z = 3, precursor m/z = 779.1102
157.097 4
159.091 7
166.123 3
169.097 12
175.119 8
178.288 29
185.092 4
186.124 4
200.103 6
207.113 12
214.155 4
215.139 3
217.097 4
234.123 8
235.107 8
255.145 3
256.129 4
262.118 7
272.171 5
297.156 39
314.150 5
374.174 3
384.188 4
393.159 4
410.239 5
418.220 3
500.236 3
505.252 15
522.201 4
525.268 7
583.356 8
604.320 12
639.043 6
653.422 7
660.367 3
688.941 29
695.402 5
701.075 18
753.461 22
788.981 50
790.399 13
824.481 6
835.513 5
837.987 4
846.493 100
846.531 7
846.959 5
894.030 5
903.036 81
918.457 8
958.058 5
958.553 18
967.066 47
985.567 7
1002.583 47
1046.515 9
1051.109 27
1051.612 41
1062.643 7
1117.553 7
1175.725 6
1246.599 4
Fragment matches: [(175.119, "y1 +R"), (272.171, "y2 +P"), (583.356, "y5 +PLT"), (653.422, "y11++"), (688.941, "y12++ +A"), (753.461, "y13++ +E"), (788.981, "y14++ +A"), (846.493, "y15++ +D"), (903.036, "y16++ +L"), (967.066, "y17++ +Q"), (1002.583, "y18++ +A"), (1051.109, "y19++ +P"), (701.075, "y19+++"), (235.107, "b2 +FS"), (255.145, "y2-NH3"), (835.513, "y7-NH3"), (1062.643, "y9-NH3"), (1175.725, "y10-NH3"), (837.987, "y15-NH3++"), (894.030, "y16-H2O++"), (958.058, "y17-H2O++"), (958.553, "y17-NH3++"), (217.097, "b2-H2O"), (314.150, "b3-H2O"), (207.113, "a2"), (157.097, "internal SP-CO"), (169.097, "internal PA"), (185.092, "internal SP"), (200.103, "internal AQ"), (215.139, "internal LT"), (256.129, "internal SPA"), (297.156, "internal PAQ"), (384.188, "internal SPAQ"), (410.239, "internal PAQL"), (525.268, "internal PAQLD"), (1051.612, "y19++ 13C")]
Suggested sequence: FSPAQLDAEALINLLRPLTPR
Match confidence: almost certain
PTMs: none
Backbone bonds with an ion: 12 of 20
Protein's organism: Escherichia coli
Observed mass: 2334.309 Da
Order taken from the database: F1-S2, L11-R16, P17-T19

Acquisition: This sample is of Escherichia coli origin. Recorded for this sample: run type: fraction series; strain: K12; material: affinity pull-down eluate from cell lysate; genotype: SPA-tagged yacL; treatment: anti-FLAG pull-down, bait YacL; extract: sulfo-SDA crosslinked tryptic peptides, peptide size exclusion fraction; fraction: SEC fraction 08. The digesting enzyme was trypsin. Instrument for these spectra: Orbitrap Fusion Lumos.